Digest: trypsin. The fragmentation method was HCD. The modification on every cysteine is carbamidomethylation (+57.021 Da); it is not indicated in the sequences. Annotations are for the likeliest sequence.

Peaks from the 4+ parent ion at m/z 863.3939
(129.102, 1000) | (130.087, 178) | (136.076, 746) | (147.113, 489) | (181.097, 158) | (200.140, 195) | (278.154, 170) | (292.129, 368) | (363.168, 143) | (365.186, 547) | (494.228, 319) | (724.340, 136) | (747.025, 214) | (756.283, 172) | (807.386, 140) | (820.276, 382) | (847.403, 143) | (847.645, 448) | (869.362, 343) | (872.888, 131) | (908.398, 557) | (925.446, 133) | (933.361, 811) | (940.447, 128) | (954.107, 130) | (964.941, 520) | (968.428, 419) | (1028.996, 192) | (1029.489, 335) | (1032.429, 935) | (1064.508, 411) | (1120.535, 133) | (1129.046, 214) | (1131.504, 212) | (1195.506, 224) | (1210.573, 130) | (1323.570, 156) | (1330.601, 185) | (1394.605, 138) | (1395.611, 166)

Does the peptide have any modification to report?
Yes: acetylation on the N-terminus and oxidation on M1.

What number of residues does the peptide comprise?
28 residues long.

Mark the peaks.
147.113 y1, 278.154 y2, 365.186 y3, 494.228 y4, 724.340 y6, 872.888 y14++, 908.398 y15++, 964.941 y16++, 1028.996 y17++, 1064.508 y18++, 820.276 b6, 933.361 b7, 1032.429 b8, 1195.506 b9, 1323.570 b10, 1394.605 b11, 129.102 y1-H2O, 130.087 y1-NH3, 756.283 b6-CH4SO, 869.362 b7-CH4SO, 968.428 b8-CH4SO, 1131.504 b9-CH4SO, 1330.601 b11-CH4SO, 200.140 AK internal, 292.129 YQ internal, 363.168 YQA internal, 136.076 immonium Y, 1029.489 y17++ isotope, 1395.611 b11 isotope

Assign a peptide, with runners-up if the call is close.
[Acetyl]-M[Oxidation]DDREDLVYQAKLAEQAERYDEMVESMK - very high

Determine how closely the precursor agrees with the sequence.
The calculated m/z equals 863.3929; accordingly, the error equals +1.1 ppm.

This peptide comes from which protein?
14-3-3 protein epsilon (YWHAE, P62258), residues 1 to 28.

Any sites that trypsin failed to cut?
Total missed: 3 (after R4, K12 and R19).

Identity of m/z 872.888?
The signal at m/z 872.888 corresponds to y14++, namely the last 14 residues (EQAERYDEMVESMK), charge 2+.